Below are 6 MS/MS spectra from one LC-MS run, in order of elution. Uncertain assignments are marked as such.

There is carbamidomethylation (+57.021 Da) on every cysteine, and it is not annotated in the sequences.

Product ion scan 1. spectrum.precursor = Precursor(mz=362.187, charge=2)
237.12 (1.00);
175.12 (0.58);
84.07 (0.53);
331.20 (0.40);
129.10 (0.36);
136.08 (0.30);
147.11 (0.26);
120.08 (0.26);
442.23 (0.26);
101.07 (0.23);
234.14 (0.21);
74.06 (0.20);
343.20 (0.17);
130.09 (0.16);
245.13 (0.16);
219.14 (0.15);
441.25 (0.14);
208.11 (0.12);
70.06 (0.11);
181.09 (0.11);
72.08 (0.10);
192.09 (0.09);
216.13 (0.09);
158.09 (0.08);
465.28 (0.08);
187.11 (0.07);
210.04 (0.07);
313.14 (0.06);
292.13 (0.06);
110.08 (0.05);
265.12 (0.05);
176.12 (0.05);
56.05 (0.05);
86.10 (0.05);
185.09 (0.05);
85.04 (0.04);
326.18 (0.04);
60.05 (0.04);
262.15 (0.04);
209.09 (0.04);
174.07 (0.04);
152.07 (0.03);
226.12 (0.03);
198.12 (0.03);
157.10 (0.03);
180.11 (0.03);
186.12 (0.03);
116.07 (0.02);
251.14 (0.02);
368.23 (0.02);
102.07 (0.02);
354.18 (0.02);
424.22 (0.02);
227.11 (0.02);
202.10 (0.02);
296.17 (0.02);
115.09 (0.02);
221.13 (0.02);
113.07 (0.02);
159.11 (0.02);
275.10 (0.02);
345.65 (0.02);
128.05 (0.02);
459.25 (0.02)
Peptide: no peptide assigned

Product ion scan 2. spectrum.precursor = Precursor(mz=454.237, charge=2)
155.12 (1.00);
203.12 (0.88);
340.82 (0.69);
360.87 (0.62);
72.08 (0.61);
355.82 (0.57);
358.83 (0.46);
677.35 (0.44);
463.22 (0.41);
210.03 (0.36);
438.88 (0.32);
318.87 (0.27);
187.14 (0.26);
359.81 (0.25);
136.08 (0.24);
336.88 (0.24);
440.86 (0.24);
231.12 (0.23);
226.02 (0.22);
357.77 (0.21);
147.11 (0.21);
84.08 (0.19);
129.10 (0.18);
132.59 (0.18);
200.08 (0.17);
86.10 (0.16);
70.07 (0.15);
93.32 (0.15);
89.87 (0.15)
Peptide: VMTLSNSR, 30%
Fragment annotation: 203.12 a2, 72.08 imm V, 677.35 y6, 463.22 y4, 231.12 b2, 86.10 imm L/I

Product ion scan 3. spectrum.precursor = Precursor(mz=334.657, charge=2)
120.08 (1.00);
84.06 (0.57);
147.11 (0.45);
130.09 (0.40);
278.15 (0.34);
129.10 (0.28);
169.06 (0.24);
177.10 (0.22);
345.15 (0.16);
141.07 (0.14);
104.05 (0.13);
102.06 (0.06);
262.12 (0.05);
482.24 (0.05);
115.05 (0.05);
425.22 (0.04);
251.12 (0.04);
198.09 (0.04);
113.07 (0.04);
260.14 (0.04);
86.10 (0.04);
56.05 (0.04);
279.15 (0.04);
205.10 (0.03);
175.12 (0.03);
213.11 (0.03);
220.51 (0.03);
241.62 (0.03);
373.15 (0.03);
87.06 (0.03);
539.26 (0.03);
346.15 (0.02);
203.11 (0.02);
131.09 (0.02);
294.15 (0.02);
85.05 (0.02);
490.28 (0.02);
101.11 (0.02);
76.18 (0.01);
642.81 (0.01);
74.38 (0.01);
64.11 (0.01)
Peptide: unassigned

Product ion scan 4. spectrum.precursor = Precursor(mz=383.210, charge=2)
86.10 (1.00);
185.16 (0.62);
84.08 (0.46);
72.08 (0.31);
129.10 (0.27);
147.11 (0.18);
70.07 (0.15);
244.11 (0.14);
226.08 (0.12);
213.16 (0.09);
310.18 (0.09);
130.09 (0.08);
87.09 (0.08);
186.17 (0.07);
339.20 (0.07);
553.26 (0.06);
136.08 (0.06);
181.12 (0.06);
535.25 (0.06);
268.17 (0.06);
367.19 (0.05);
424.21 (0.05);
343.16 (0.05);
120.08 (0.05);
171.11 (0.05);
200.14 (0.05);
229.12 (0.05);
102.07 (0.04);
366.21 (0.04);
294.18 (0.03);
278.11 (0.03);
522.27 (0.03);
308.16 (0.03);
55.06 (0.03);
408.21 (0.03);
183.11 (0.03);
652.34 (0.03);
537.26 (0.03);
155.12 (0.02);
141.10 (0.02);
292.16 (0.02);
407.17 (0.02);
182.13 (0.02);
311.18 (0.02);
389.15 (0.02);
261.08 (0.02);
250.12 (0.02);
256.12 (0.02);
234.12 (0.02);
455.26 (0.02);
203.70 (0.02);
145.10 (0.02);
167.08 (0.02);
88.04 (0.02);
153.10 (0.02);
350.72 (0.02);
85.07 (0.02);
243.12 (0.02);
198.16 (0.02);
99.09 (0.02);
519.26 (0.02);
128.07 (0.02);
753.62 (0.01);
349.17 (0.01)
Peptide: LGDLGYK, 75%
Fragment annotation: 86.10 imm L/I, 84.08 imm K-NH3, 129.10 y1-H2O, 147.11 y1, 310.18 y2, 130.09 y1-NH3, 136.08 imm Y, 367.19 y3, 343.16 internal GDLG, 171.11 b2, 652.34 y6, 292.16 y2-H2O, 88.04 imm D, 153.10 b2-H2O

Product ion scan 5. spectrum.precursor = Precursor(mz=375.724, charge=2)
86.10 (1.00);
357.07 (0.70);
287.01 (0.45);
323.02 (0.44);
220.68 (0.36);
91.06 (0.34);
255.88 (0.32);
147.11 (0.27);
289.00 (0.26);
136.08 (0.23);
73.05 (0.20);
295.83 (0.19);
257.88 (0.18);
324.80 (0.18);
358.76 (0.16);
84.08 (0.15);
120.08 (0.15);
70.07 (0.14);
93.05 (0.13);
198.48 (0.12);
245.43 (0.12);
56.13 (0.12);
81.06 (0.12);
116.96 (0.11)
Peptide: no confident match

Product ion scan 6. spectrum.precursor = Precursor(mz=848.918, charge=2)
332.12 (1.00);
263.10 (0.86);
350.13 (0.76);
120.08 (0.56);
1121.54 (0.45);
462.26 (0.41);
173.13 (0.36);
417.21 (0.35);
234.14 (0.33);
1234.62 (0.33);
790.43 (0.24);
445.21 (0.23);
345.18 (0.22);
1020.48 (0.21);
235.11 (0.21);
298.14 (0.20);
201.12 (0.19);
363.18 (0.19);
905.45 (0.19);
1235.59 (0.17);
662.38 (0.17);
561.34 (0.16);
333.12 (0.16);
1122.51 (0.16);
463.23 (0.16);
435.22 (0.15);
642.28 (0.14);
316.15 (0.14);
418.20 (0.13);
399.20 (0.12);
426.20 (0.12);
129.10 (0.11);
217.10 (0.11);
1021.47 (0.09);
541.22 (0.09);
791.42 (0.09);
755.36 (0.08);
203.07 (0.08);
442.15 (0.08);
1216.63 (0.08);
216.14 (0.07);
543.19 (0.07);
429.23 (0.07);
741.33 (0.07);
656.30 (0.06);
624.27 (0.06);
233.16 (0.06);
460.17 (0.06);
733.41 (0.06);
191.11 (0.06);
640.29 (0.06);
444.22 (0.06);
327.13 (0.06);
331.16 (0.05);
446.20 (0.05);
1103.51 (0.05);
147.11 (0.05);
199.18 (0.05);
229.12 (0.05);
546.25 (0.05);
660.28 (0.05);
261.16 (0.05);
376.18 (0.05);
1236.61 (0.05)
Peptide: not identified
Part of the spectrum fits: FDSILTDNGATVVESK, 2+, precursor 848.42. Ions: 147.11 y1, 234.14 y2, 263.10 b2, 350.13 b3, 462.26 y4, 662.38 y6, 733.41 y7, 790.43 y8

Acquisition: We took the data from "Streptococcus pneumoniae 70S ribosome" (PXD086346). Sample: Streptococcus pneumoniae TIGR4. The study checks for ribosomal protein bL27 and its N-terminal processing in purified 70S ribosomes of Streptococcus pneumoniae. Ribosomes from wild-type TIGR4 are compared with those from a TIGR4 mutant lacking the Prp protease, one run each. Purified 70S ribosomes were lysed in LDS buffer with nuclease. 20 µg of protein was run partway into a 10% Bis-Tris gel and Coomassie stained. Each lane was cut into three slices and digested with trypsin. LC-MS/MS on a Q Exactive HF. The protease used was trypsin. MS/MS acquired on Q Exactive HF.